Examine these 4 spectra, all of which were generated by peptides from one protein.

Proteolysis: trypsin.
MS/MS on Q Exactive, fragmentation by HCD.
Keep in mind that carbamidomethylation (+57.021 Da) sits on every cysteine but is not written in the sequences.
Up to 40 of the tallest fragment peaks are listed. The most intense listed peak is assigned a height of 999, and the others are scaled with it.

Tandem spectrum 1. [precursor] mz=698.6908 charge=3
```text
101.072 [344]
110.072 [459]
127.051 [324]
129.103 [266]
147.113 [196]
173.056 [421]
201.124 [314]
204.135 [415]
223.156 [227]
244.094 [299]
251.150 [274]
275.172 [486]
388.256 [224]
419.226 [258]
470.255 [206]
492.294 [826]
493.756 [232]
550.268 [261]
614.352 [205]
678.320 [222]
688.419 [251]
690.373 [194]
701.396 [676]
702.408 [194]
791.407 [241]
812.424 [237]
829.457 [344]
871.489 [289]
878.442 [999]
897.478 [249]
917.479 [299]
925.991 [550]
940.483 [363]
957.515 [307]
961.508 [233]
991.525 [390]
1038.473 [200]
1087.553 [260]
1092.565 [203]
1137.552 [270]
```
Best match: GDAGGETLHSLVQQGQQIAGK [almost certain, 99%]
Marked peaks: [(147.113, "y1"), (204.135, "y2"), (275.172, "y3"), (388.256, "y4"), (701.396, "y7"), (829.457, "y8"), (957.515, "y9"), (897.478, "y17++"), (925.991, "y18++"), (961.508, "y19++"), (173.056, "b2"), (244.094, "b3"), (1137.552, "b12"), (129.103, "y1-H2O"), (812.424, "y8-NH3"), (940.483, "y9-NH3"), (917.479, "y18-NH3++"), (201.124, "internal SL"), (101.072, "imm(Q)"), (110.072, "imm(H)")]
Further peaks fit a co-eluting peptide: HILQPVDNSTISLQMGTNK (3+, m/z 699.37): b2 251.150, y4 419.226, b4 492.294, y5 550.268, b6 688.419, y7 791.407, y8 878.442, y9 991.525

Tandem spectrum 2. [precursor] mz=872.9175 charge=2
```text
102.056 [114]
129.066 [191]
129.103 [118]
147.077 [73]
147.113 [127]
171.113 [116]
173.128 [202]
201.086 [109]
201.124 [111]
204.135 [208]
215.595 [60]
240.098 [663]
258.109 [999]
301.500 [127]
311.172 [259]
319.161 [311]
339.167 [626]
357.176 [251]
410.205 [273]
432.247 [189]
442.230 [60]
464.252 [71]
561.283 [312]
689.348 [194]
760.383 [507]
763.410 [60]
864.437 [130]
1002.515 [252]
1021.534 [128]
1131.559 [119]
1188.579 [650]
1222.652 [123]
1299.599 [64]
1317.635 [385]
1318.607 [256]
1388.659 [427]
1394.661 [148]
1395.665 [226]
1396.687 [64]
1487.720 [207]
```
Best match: EQVAEGEEIAQEIDGK [almost certain, 99%]
Marked peaks: [(147.113, "y1"), (204.135, "y2"), (319.161, "y3"), (432.247, "y4"), (561.283, "y5"), (689.348, "y6"), (760.383, "y7"), (1002.515, "y9"), (1131.559, "y10"), (1188.579, "y11"), (1317.635, "y12"), (1388.659, "y13"), (1487.720, "y14"), (258.109, "b2"), (357.176, "b3"), (129.103, "y1-H2O"), (1299.599, "y12-H2O"), (240.098, "b2-H2O"), (339.167, "b3-H2O"), (410.205, "b4-H2O"), (102.056, "a1"), (171.113, "internal VA"), (201.086, "internal AE"), (442.230, "internal EIAQ")]

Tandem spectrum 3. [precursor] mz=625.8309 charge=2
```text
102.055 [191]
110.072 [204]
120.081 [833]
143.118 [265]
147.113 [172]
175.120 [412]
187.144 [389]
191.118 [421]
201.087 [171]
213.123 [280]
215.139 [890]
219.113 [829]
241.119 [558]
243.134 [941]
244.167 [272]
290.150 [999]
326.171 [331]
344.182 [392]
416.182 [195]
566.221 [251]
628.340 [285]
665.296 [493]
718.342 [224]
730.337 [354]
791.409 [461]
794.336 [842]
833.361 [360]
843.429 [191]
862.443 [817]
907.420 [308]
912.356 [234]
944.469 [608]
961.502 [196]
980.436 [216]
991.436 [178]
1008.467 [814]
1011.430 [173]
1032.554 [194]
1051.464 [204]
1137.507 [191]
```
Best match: FAAVAYGQAQPK [almost certain, 99%]
Marked peaks: [(147.113, "y1"), (244.167, "y2"), (628.340, "y6"), (791.409, "y7"), (862.443, "y8"), (961.502, "y9"), (1032.554, "y10"), (219.113, "b2"), (290.150, "b3"), (944.469, "y9-NH3"), (191.118, "a2"), (120.081, "imm(F)")]

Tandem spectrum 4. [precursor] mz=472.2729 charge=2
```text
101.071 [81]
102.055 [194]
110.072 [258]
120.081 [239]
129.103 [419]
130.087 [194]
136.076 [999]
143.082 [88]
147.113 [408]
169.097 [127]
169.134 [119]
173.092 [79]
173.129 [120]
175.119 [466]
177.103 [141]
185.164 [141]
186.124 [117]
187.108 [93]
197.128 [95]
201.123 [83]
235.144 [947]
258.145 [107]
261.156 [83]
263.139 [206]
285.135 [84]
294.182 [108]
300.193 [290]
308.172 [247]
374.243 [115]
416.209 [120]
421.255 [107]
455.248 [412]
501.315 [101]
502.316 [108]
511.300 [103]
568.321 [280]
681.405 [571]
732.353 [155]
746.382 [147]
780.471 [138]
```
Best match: YVIGHLNK [almost certain, 99%]
Marked peaks: [(147.113, "y1"), (261.156, "y2"), (374.243, "y3"), (511.300, "y4"), (568.321, "y5"), (681.405, "y6"), (780.471, "y7"), (263.139, "b2"), (129.103, "y1-H2O"), (130.087, "y1-NH3"), (235.144, "a2"), (308.172, "internal IGH"), (421.255, "internal IGHL"), (110.072, "imm(H)"), (136.076, "imm(Y)")]

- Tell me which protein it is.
  Rho GTPase-activating protein 35 (ARHGAP35, A0A8V0Y423, Gallus gallus).